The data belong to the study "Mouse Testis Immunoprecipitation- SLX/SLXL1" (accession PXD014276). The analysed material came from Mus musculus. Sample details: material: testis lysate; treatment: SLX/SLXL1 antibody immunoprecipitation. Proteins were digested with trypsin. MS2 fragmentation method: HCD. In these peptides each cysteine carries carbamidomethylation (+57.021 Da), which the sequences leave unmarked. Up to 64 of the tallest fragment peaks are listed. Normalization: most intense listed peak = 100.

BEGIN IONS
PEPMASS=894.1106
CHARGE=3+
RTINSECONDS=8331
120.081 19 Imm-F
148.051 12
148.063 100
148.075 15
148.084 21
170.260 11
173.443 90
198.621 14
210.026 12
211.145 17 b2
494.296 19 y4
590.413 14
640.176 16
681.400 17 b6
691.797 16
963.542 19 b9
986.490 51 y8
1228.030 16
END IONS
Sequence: LPPIPYPNAPCFNNVAEYESFLK
Confidence: toss-up, 60%
Precursor neutral mass: 2679.310 Da